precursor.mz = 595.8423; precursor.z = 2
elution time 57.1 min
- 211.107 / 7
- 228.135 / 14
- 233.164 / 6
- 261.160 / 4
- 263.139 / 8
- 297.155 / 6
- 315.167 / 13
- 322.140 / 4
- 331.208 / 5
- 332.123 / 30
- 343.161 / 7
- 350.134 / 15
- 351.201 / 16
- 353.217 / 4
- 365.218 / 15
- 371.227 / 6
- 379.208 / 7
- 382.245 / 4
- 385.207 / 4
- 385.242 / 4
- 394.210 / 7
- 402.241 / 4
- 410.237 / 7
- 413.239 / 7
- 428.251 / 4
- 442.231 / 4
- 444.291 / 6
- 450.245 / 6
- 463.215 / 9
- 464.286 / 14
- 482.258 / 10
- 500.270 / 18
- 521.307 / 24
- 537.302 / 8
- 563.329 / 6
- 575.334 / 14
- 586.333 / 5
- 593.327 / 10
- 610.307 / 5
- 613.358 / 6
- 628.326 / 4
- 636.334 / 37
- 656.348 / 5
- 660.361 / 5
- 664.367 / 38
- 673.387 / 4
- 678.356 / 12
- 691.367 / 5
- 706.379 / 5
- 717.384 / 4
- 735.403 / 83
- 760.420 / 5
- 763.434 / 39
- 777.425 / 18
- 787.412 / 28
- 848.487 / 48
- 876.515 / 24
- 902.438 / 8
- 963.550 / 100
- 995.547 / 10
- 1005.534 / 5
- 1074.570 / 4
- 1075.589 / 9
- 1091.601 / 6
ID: VQSIVAEIFGK, 0.99
Monoisotopic mass: 1189.6707 Da
Intensity explained: 37%
Bonds covered: 8 of 10
Precursor neutral mass: 1189.670 Da
Order not shown by the fragments: F9-K11
Peak annotations:
- 211.107 / 7 b2-NH3
- 228.135 / 14 b2
- 233.164 / 6 unknown
- 261.160 / 4 unknown
- 263.139 / 8 unknown
- 297.155 / 6 b3-H2O
- 315.167 / 13 b3
- 322.140 / 4 unknown
- 331.208 / 5 unknown
- 332.123 / 30 unknown
- 343.161 / 7 unknown
- 350.134 / 15 unknown
- 351.201 / 16 y3
- 353.217 / 4 unknown
- 365.218 / 15 unknown
- 371.227 / 6 internal SIVA
- 379.208 / 7 unknown
- 382.245 / 4 unknown
- 385.207 / 4 unknown
- 385.242 / 4 unknown
- 394.210 / 7 unknown
- 402.241 / 4 unknown
- 410.237 / 7 b4-H2O
- 413.239 / 7 internal IVAE
- 428.251 / 4 b4
- 442.231 / 4 unknown
- 444.291 / 6 unknown
- 450.245 / 6 unknown
- 463.215 / 9 unknown
- 464.286 / 14 y4
- 482.258 / 10 unknown
- 500.270 / 18 unknown
- 521.307 / 24 unknown
- 537.302 / 8 y10-H2O++
- 563.329 / 6 unknown
- 575.334 / 14 unknown
- 586.333 / 5 unknown
- 593.327 / 10 y5
- 610.307 / 5 unknown
- 613.358 / 6 unknown
- 628.326 / 4 unknown
- 636.334 / 37 unknown
- 656.348 / 5 unknown
- 660.361 / 5 unknown
- 664.367 / 38 y6
- 673.387 / 4 unknown
- 678.356 / 12 unknown
- 691.367 / 5 unknown
- 706.379 / 5 unknown
- 717.384 / 4 unknown
- 735.403 / 83 unknown
- 760.420 / 5 unknown
- 763.434 / 39 y7
- 777.425 / 18 unknown
- 787.412 / 28 unknown
- 848.487 / 48 unknown
- 876.515 / 24 y8
- 902.438 / 8 unknown
- 963.550 / 100 y9
- 995.547 / 10 unknown
- 1005.534 / 5 unknown
- 1074.570 / 4 y10-NH3
- 1075.589 / 9 unknown
- 1091.601 / 6 y10

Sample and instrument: Biological source: Arabidopsis thaliana. Protease used: trypsin. Mass spectrometer: maXis.